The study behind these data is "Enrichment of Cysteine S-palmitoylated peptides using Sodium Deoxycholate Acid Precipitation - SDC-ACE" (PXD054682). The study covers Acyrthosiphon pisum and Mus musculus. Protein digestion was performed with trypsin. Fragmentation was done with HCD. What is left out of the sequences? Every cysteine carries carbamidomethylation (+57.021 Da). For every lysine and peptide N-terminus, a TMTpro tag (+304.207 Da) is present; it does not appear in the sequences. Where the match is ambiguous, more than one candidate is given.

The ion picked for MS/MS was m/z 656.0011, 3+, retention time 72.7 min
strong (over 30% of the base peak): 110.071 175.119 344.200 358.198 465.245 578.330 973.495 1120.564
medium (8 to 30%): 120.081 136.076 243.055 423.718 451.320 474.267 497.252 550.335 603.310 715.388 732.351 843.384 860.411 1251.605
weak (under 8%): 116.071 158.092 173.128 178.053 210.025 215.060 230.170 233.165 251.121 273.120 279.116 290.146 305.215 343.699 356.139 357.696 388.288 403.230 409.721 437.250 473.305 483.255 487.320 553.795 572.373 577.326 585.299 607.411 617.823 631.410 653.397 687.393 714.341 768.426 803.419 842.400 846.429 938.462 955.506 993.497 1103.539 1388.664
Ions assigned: 175.119 (y1 +R), 290.146 (y2 +D), 403.230 (y3 +I), 474.267 (y4 +A), 603.310 (y5 +E), 732.351 (y6 +E), 860.411 (y7 +Q), 973.495 (y8 +L), 1120.564 (y9 +F), 1251.605 (y10 +M), 1388.664 (y11 +H), 465.245 (b1 +C), 578.330 (b2 +L), 715.388 (b3 +H), 358.198 (b3++), 846.429 (b4 +M), 423.718 (b4++), 993.497 (b5 +F), 497.252 (b5++), 553.795 (b6++ +L), 617.823 (b7++ +Q), 158.092 (y1-NH3), 273.120 (y2-NH3), 585.299 (y5-H2O), 714.341 (y6-H2O), 842.400 (y7-H2O), 843.384 (y7-NH3), 1103.539 (y9-NH3), 437.250 (a1), 550.335 (a2), 687.393 (a3), 251.121 (internal MF-CO), 279.116 (internal MF), 110.071 (imm H), 120.081 (imm F), 305.215 (intact tag)
Call: CLHMFLQEEAIDR, secure
PTMs: only the fixed ones; Formula: C79[13C]7H137N21[15N]2O25S2; Monoisotopic mass: 1964.9773 Da; Bonds covered: 12 of 12; Taxon: Mus musculus; Neutral mass: 1964.981 Da